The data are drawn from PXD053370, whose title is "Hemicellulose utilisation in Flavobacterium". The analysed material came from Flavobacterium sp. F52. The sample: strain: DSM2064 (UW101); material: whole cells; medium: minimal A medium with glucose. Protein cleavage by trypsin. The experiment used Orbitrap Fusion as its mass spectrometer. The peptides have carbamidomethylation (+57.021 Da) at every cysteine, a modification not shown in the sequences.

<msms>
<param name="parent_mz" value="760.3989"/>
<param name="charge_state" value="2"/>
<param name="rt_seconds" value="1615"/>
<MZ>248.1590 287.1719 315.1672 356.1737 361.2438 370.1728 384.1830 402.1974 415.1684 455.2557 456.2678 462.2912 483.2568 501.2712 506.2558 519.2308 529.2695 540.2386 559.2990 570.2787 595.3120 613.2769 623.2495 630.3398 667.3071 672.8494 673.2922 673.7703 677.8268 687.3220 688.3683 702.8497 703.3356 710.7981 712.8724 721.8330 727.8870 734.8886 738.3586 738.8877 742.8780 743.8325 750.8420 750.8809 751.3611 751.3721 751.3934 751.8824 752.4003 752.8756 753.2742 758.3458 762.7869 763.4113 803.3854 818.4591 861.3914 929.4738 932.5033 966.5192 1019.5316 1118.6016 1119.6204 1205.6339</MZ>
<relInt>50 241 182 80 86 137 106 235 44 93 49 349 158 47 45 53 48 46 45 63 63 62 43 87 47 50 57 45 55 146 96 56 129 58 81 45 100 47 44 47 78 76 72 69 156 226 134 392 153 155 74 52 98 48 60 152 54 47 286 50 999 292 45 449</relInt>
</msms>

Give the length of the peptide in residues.
Number of residues: 15.

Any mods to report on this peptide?
None.

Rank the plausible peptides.
SGGISVSNENITLTK (very high, 99%)

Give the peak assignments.
248.16 (y2); 361.24 (y3); 462.29 (y4); 818.46 (y7); 932.50 (y8); 1019.53 (y9); 1118.60 (y10); 1205.63 (y11); 688.37 (y13++); 315.17 (b4); 402.20 (b5); 384.18 (b5-H2O); 483.26 (b6-H2O); 287.17 (a4); 751.39 (parent-H2O++); 751.88 (parent-NH3++)

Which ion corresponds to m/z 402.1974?
m/z 402.1974 = b5; the first 5 residues (SGGIS), charge 1+.